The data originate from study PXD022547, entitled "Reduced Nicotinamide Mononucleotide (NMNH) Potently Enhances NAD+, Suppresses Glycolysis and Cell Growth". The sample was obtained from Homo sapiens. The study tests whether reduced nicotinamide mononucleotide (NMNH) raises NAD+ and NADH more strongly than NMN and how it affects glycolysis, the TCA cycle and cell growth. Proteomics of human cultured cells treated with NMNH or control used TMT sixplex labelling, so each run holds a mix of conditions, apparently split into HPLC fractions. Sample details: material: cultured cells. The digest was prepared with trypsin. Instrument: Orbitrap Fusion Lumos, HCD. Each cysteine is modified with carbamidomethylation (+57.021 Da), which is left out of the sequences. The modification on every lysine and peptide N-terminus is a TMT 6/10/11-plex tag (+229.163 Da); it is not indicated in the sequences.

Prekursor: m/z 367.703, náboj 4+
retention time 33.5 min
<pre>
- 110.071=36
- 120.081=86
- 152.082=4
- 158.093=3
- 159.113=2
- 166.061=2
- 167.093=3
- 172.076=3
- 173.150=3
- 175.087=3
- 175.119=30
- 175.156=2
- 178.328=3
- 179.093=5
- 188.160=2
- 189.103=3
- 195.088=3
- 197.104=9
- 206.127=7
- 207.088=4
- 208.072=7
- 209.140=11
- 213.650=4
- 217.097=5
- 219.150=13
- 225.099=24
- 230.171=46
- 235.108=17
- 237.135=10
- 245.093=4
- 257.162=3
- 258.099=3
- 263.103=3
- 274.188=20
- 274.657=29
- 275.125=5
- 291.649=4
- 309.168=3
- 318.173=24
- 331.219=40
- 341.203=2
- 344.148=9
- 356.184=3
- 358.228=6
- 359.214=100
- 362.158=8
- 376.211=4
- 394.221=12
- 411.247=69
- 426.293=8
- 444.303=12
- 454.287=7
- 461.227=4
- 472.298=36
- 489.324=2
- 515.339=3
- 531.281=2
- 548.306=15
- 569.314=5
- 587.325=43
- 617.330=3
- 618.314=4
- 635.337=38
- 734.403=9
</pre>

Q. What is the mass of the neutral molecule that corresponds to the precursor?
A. The m/z less the proton mass (1.00728), all multiplied by 4, is 1466.783 Da.

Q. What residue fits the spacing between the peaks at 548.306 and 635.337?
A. Delta = 87.031; match: serine (S) (residue mass 87.032).

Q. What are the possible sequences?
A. ELDFVSHHVR
Est. probability: 99%
Other candidates: none

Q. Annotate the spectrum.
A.
- y1, 175.119
- y2, 274.188
- y3, 411.247
- y3++, 206.127
- y4, 548.306
- y4++, 274.657
- y5, 635.337
- y5++, 318.173
- b1, 359.214
- b2, 472.298
- b3, 587.325
- y1-NH3, 158.093
- y2-NH3, 257.162
- y3-NH3, 394.221
- y4-NH3, 531.281
- y5-H2O, 617.330
- y5-NH3, 618.314
- y5-H2O++, 309.168
- b2-H2O, 454.287
- b3-H2O, 569.314
- a1, 331.219
- a2, 444.303
- precursor++, 734.403
- int SH-CO, 197.104
- int SH-H2O, 207.088
- int HV-CO, 209.140
- int SH, 225.099
- int DF-CO, 235.108
- int HV, 237.135
- int DF, 263.103
- int HH, 275.125
- int SHH-H2O, 344.148
- int SHH, 362.158
- int VSHH, 461.227
- imm H, 110.071
- imm F, 120.081
- whole tag, 230.171